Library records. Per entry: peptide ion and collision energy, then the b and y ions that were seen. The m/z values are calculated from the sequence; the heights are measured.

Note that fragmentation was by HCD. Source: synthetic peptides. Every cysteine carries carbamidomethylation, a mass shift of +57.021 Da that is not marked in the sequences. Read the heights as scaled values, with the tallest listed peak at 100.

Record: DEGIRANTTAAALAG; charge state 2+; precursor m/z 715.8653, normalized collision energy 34
147.076:14 y2|245.077:14 b2|260.160:9 y3|302.098:7 b3|415.182:2 b4
429.209:5 b8^2+|479.733:20 b9^2+|515.252:51 b10^2+|550.770:41 b11^2+|571.283:5 b5
586.289:7 b12^2+|642.321:5 b6|756.363:8 b7|857.411:8 b8|958.459:10 b9
1016.548:1 y11|1029.496:31 b10|1100.533:33 b11|1171.570:100 b12|1284.654:5 b13

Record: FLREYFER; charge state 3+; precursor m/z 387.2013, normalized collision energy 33
175.119:31 y1|209.134:1 b3^2+|226.119:3 y3^2+|304.162:18 y2|417.261:5 b3
450.222:34 y6^2+|451.230:25 y3|506.764:100 y7^2+|546.303:6 b4|614.293:10 y4
709.367:8 b5|743.336:14 y5|856.435:4 b6

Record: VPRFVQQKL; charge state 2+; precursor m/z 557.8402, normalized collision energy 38
132.102:6 y1|197.128:9 b2|260.197:36 y2|300.187:3 b5^2+|353.230:19 b3
364.216:6 b6^2+|388.255:1 y3|428.245:1 b7^2+|500.298:37 b4|508.306:4 y8^2+
599.366:50 b5|727.425:100 b6|855.484:58 b7|918.552:5 y7|983.578:4 b8
1015.605:11 y8

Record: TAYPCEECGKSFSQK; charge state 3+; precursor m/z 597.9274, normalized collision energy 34
147.113:33 y1|173.092:86 b2|275.171:7 y2|336.155:9 b3|362.203:14 y3
471.229:4 y8^2+|509.272:9 y4|596.304:23 y5|600.272:7 y10^2+|680.287:40 y11^2+
724.399:4 y6|728.813:100 y12^2+|781.420:11 y7|810.345:12 y13^2+|941.451:12 y8
1070.494:12 y9|1199.536:14 y10|1359.567:9 y11

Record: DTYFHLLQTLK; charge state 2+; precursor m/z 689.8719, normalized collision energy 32
147.113:70 y1|217.082:34 b2|260.197:32 y2|361.245:36 y3|380.145:32 b3
426.769:60 y7^2+|489.303:25 y4|500.303:42 y8^2+|509.753:5 b8^2+|527.214:7 b4
560.277:5 b9^2+|581.835:36 y9^2+|602.387:62 y5|632.358:27 y10^2+|664.273:41 b5
715.471:76 y6|777.357:42 b6|852.530:100 y7|890.441:31 b7|999.599:47 y8
1018.499:19 b8|1119.547:14 b9|1162.662:11 y9|1232.631:3 b10

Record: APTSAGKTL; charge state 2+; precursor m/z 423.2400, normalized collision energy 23
132.102:3 y1|169.097:22 b2|233.150:6 y2|270.145:10 b3|288.671:3 y6^2+
339.195:7 y7^2+|357.177:4 b4|357.693:2 b8^2+|387.721:100 y8^2+|418.266:13 y4
428.214:4 b5|489.303:17 y5|576.335:31 y6|613.330:4 b7|677.383:50 y7
714.378:3 b8|774.436:4 y8

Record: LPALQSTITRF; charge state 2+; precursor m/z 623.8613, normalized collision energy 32
166.086:20 y1|211.144:29 b2|282.181:65 b3|322.187:5 y2|395.265:9 b4
423.235:11 y3|523.324:7 b5|536.319:10 y4|541.322:3 b10^2+|567.319:98 y10^2+
610.356:3 b6|637.367:22 y5|724.399:90 y6|852.457:100 y7|965.541:65 y8
1036.579:72 y9|1133.631:19 y10

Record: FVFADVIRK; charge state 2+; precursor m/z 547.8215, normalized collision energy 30
147.113:8 y1|247.144:44 b2|303.214:3 y2|351.219:2 y6^2+|394.213:9 b3
416.298:5 y3|424.753:49 y7^2+|465.250:2 b4|474.287:12 y8^2+|515.366:10 y4
580.277:1 b5|630.393:26 y5|701.430:33 y6|848.499:100 y7|947.567:4 y8

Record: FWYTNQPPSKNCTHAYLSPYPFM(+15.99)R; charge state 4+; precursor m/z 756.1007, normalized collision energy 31
175.119:10 y1|283.641:4 y4^2+|322.154:12 y2|334.155:100 b2|413.699:8 y6^2+
469.223:4 y3|497.218:11 b3|566.276:45 y4|699.337:4 y11^2+|728.012:15 y18^3+
729.339:12 y5|765.021:8 b19^3+|819.376:3 b20^3+|826.392:56 y6|842.395:11 y21^3+
886.898:4 y14^2+|896.749:15 y22^3+|913.424:41 y7|950.945:3 y15^2+|994.461:12 y16^2+
1026.508:22 y8|1034.473:3 b8|1042.988:19 y17^2+|1091.514:64 y18^2+|1147.028:5 b19^2+
1189.571:16 y9|1212.565:3 y20^2+|1260.608:12 y10

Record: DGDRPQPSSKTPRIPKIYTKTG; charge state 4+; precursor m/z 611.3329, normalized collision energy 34
173.056:16 b2|177.087:77 y2|222.596:3 b4^2+|271.122:7 b5^2+|288.083:5 b3
305.182:25 y3|335.151:28 b6^2+|341.692:2 y6^2+|383.678:8 b7^2+|406.230:14 y4
427.194:3 b8^2+|444.184:32 b4|474.908:6 b13^3+|501.640:2 y13^3+|530.651:2 y14^3+
534.757:2 b10^2+|541.237:8 b5|569.293:18 y5|585.281:15 b11^2+|587.652:10 b16^3+
592.012:8 y16^3+|625.346:9 b17^3+|637.385:23 y11^2+|669.295:100 b6|679.701:5 b18^3+
682.377:6 y6|687.909:20 y12^2+|711.858:4 b13^2+|713.383:11 b19^3+|719.083:3 y19^3+
751.956:6 y13^2+|756.082:15 b20^3+|795.472:16 y14^2+|816.926:3 b15^2+|838.988:10 y15^2+
853.380:9 b8|880.974:18 b16^2+|887.515:14 y16^2+|937.516:5 b17^2+|940.412:9 b9
1019.047:5 b18^2+|1068.507:4 b10|1069.571:3 b19^2+

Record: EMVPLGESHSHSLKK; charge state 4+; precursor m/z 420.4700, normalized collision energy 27
147.113:12 y1|261.090:9 b2|275.208:4 y2|306.695:2 y5^2+|350.211:2 y6^2+
360.159:3 b3|370.528:2 y10^3+|388.292:1 y3|408.223:4 y11^3+|418.741:4 y7^2+
440.574:100 y12^3+|457.212:2 b4|462.257:9 y8^2+|473.597:4 y13^3+|475.324:5 y4
526.778:3 y9^2+|555.289:67 y10^2+|611.831:37 y11^2+|660.357:9 y12^2+|699.415:6 y6

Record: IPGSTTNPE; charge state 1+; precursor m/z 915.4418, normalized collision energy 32
211.144:14 b2|245.113:100 y2|268.166:8 b3|355.198:12 b4|359.156:21 y3
456.245:15 b5|557.293:16 b6|671.336:95 b7|768.389:6 b8|802.358:65 y8

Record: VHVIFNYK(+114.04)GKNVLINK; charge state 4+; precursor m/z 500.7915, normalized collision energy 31
147.113:28 y1|237.135:100 b2|244.166:6 y4^2+|261.156:71 y2|336.203:96 b3
374.240:76 y3|430.922:10 y10^3+|443.279:39 y8^2+|449.287:65 b4|487.324:68 y4
564.348:70 y9^2+|586.392:14 y5|596.355:33 b5|645.880:49 y10^2+|650.862:7 b10^2+
700.435:20 y6|702.902:27 y11^2+|707.883:13 b11^2+|710.398:27 b6|757.417:7 b12^2+
776.436:28 y12^2+|832.978:11 y13^2+|873.462:12 b7|885.552:11 y8

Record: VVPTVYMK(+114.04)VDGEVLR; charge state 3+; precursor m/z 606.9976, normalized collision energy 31
175.119:13 y1|199.144:38 b2|288.203:7 y2|387.271:12 y3|397.245:1 b4
515.288:17 y8^2+|573.336:58 y5|580.808:18 y9^2+|662.340:33 y10^2+|688.362:100 y6
711.874:17 y11^2+|762.398:10 y12^2+|787.431:63 y7|810.924:93 y13^2+|1029.569:28 y8
1160.609:19 y9|1323.673:24 y10|1422.741:5 y11|1523.789:1 y12